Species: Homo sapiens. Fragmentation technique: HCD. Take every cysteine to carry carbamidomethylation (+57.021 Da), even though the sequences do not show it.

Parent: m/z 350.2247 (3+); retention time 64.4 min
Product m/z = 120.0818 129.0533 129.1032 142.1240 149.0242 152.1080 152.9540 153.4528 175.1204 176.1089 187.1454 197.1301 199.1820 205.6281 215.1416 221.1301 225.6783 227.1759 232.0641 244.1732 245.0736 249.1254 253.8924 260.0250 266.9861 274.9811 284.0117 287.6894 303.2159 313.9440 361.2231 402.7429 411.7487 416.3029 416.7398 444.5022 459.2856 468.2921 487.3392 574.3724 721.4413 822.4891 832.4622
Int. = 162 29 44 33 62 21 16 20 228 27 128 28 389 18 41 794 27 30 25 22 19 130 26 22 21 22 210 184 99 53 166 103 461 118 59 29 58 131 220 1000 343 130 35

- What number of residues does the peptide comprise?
  Number of residues: 9.

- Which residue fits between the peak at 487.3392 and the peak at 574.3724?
  The step is 87.0332; serine (S) has residue mass 87.0320 and matches it.

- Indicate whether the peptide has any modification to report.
  No modification to report.

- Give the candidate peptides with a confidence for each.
  LLTFSALKR (confidence 99%)

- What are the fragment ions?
  120.0818 [imm(F)]; 175.1204 [y1+]; 187.1454 [LT-CO internal]; 197.1301 [LT-H2O internal]; 199.1820 [a2+]; 215.1416 [LT internal]; 221.1301 [TF-CO internal]; 227.1759 [b2+]; 244.1732 [y4++]; 249.1254 [TF internal]; 287.6894 [y5++]; 303.2159 [y2+]; 361.2231 [y6++]; 402.7429 [y7-H2O++]; 411.7487 [y7++]; 416.3029 [y3+]; 459.2856 [y8-H2O++]; 468.2921 [y8++]; 487.3392 [y4+]; 574.3724 [y5+]; 721.4413 [y6+]; 822.4891 [y7+]

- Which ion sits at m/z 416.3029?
  At m/z 416.3029: y3+, corresponding to the last 3 residues (LKR), charge 1+.

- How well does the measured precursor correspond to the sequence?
  Against the calculated m/z of 350.2220, the error is +7.8 ppm.

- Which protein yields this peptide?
  Disintegrin and metalloproteinase domain-containing protein 17 (ADAM17, P78536), residues 69 to 77.

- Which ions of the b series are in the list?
  b2.